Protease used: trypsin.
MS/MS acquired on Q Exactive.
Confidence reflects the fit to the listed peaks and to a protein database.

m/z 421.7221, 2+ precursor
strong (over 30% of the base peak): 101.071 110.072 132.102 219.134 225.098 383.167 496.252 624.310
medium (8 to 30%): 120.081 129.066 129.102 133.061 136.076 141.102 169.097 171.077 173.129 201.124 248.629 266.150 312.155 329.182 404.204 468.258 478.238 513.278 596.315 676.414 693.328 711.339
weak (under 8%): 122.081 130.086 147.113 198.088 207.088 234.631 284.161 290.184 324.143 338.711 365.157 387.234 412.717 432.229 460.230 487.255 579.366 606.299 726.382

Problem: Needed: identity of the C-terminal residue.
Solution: Leucine or isoleucine (L/I).

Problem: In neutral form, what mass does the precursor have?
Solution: The neutral mass is 841.430 Da, from (m/z − 1.00728) × 2.

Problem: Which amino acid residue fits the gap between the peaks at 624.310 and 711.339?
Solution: The gap equals 87.029 and corresponds to serine (S), which has a residue mass of 87.032.

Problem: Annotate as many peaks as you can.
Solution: 132.102: y1 +L, 219.134: y2 +S, 225.098: b2 +HS, 383.167: b4 +TG, 496.252: b5 +L, 248.629: b5(2+), 624.310: b6 +Q, 711.339: b7 +S, 201.124: y2-18, 329.182: y3-18, 207.088: b2-18, 365.157: b4-18, 478.238: b5-18, 606.299: b6-18, 693.328: b7-18, 468.258: a5, 596.315: a6, 412.717: precursor-18(2+), 101.071: Q immonium, 110.072: H immonium

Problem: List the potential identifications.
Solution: HSTGLQSL (98%)

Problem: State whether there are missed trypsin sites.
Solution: No, none.

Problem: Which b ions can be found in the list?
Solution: b2, b4, b5, b6 and b7.

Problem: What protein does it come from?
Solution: Potassium voltage-gated channel subfamily B member 1 (Kcnb1, Q03717), residues 313 to 320; it is shared, with other genes numbering 1.

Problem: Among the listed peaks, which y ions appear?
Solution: y1 and y2.